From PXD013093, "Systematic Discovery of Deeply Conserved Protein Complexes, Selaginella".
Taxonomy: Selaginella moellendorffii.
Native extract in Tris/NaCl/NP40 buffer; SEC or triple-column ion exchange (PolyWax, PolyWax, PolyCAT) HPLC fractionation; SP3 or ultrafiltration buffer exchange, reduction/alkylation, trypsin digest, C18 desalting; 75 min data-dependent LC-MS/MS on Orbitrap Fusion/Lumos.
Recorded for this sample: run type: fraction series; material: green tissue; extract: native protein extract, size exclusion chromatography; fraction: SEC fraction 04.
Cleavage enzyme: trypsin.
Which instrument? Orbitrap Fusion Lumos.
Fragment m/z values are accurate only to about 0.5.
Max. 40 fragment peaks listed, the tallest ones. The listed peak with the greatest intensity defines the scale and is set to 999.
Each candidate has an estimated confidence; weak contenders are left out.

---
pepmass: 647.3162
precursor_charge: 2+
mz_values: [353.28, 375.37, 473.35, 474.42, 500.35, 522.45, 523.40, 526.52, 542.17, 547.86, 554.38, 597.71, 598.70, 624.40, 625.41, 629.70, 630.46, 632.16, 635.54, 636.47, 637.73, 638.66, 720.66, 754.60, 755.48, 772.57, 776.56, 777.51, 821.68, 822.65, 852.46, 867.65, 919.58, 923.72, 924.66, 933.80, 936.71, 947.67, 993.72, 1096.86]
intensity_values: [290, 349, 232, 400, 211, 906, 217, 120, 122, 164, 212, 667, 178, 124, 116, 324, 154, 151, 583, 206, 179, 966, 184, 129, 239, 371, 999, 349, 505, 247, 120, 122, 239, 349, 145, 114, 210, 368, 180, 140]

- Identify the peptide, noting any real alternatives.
    ADNGDWIFSLR (prob. 99%)

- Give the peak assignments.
  - 375.37: y3
- 473.35: b5
- 522.45: y4
- 523.40: y4 M+1
- 554.38: y9++
- 635.54: y5
- 636.47: y5 M+1
- 638.66: p-H2O++
- 755.48: b7-NH3
- 772.57: b7
- 821.68: y6
- 822.65: y6 M+1
- 919.58: b8
- 936.71: y7
- 993.72: y8